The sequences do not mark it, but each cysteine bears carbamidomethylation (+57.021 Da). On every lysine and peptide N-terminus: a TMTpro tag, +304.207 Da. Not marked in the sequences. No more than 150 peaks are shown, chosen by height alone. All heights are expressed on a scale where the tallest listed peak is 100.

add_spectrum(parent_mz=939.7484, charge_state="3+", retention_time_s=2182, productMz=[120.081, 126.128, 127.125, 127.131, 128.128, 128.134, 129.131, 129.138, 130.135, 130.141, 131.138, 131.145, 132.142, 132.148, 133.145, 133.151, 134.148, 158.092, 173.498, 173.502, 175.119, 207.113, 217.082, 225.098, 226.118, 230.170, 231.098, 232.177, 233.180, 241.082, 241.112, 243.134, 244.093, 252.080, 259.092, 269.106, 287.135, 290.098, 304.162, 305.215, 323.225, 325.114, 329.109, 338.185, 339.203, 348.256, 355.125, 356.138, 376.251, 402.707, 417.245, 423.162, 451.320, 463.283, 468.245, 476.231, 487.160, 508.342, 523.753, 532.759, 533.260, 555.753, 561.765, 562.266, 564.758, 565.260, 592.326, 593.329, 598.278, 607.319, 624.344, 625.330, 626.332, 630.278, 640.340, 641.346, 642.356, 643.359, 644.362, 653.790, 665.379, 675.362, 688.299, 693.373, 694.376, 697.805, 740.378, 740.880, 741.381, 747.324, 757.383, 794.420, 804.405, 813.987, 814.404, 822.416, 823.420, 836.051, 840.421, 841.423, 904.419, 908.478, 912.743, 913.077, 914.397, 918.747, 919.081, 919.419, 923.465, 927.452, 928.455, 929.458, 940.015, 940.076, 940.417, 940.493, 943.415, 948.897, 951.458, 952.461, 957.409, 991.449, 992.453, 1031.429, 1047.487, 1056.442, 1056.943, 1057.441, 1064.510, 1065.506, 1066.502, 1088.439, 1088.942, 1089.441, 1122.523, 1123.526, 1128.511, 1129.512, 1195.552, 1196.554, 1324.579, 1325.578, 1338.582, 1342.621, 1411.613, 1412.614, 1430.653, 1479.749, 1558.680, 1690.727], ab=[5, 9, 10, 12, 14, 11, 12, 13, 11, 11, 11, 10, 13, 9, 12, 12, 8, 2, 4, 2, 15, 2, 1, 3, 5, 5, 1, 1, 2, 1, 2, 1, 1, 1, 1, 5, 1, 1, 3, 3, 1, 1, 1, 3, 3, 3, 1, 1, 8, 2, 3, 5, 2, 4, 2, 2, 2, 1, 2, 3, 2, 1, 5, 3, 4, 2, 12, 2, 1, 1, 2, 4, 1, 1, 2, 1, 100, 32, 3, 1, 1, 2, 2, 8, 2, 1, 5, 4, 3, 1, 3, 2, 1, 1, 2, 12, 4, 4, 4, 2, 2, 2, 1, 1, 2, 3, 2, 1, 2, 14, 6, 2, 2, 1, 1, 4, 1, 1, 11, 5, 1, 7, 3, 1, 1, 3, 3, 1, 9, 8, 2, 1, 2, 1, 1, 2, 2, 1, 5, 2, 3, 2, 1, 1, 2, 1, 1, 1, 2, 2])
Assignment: ASETEENGSDSFMHSM[+15.9949]DPQLER
Reliability: secure
Mods: oxidation on M16; Formula: C108[13C]7H178N30[15N]2O46S2; Intensity explained: 84%; Source protein: Dynamin-1 (Dnm1, P21575); Residues: 636-657; Species: Rattus norvegicus; Measured neutral mass: 2816.223 Da; Order taken from the database: N7-G8, S9-D10, P18-Q19
What each peak is: imm(F) 120.081, reporter 126.128, reporter 127.125, reporter 127.131, reporter 128.128, reporter 128.134, reporter 129.131, reporter 129.138, reporter 130.135, reporter 130.141, reporter 131.138, reporter 131.145, reporter 132.142, reporter 132.148, reporter 133.145, reporter 133.151, reporter 134.148, y1-NH3 158.092, y1 175.119, internal-SE 217.082, internal-HS 225.098, internal-PQ 226.118, internal-ET 231.098, internal-EE-H2O 241.082, internal-MH-CO 241.112, internal-LE 243.134, internal-EN 244.093, internal-EE 259.092, internal-MH 269.106, y2-NH3 287.135, internal-SDS 290.098, y2 304.162, tag ion 305.215, internal-PQL 339.203, a1 348.256, internal-MHS 356.138, b1 376.251, y3 417.245, b2 463.283, internal-PQLE 468.245, internal-HSM[+15.9949]D 487.160, y9-CH4SO^2+ 532.759, y9-CH4SO^2+ iso1 533.260, y9-H2O^2+ 555.753, y9^2+ 564.758, y9^2+ iso1 565.260, b3 592.326, b3 iso1 593.329, y10-CH4SO^2+ 598.278, y5-H2O 624.344, y5-NH3 625.330, y5-NH3 iso1 626.332, y10^2+ 630.278, y5 642.356, y5 iso1 643.359, y5 iso2 644.362, a4 665.379, b4-H2O 675.362, b4 693.373, b4 iso1 694.376, y12^2+ 747.324, y6 757.383, a5 794.420, b5-H2O 804.405, b5 822.416, b5 iso1 823.420, y7-CH4SO 840.421, y7-CH4SO iso1 841.423, y7 904.419, a6 923.465, y8-CH4SO 927.452, y8-CH4SO iso1 928.455, y8-CH4SO iso2 929.458, b15-NH3^2+ 948.897, b6 951.458, b6 iso1 952.461, b15^2+ 957.409, y8 991.449, y8 iso1 992.453, b7-H2O 1047.487, y9-CH4SO 1064.510, y9-CH4SO iso1 1065.506, y9-CH4SO iso2 1066.502, b17^2+ 1088.439, b17^2+ iso1 1088.942, b17^2+ iso2 1089.441, b8 1122.523, b8 iso1 1123.526, y9 1128.511, y9 iso1 1129.512, y10-CH4SO 1195.552, y10-CH4SO iso1 1196.554, b10 1324.579, b10 iso1 1325.578, y11-CH4SO 1342.621, b11 1411.613, b11 iso1 1412.614, b12 1558.680

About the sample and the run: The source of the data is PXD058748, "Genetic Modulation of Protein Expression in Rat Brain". Sample origin: Rattus norvegicus. Recorded for this sample: material: whole brain. The protease here was trypsin. Acquired on Orbitrap Fusion with HCD.